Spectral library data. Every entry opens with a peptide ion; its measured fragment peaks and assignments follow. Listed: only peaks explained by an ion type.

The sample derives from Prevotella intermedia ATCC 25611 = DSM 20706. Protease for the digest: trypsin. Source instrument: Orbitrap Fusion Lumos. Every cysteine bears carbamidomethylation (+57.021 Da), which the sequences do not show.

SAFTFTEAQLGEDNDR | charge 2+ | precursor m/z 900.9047
120.080 100 imm F
131.081 12 a2
159.076 21 b2
175.119 55 y1
219.113 5 internal AF
221.128 23 internal FT-CO
231.098 8 internal TE
231.113 29 internal FT-H2O
249.123 38 internal FT
288.135 11 b3-H2O
306.146 24 b3
332.161 11 internal TFT-H2O
350.170 6 internal TFT
378.183 7 internal FTF-H2O
387.163 5 y3-NH3
389.183 39 b4-H2O
396.192 6 internal FTF
404.189 61 y3
407.193 21 b4
502.190 6 y4-NH3
519.217 28 y4
536.250 11 b5-H2O
648.260 15 y5
688.253 9 y6-NH3
705.281 91 y6
801.343 8 y7-NH3
818.365 59 y7
855.391 5 b8
928.414 8 y8-H2O
929.398 26 y8-NH3
946.424 37 y8
1000.435 8 y9-NH3
1017.461 86 y9
1128.487 10 y10-H2O
1146.505 47 y10
1230.527 9 y11-NH3
1247.551 98 y11
1376.613 5 y12-H2O
1377.611 6 y12-H2O iso1
1394.618 48 y12
1477.655 6 y13-H2O
1478.654 7 y13-NH3
1495.669 17 y13
1496.669 22 y13 iso1
How sure: high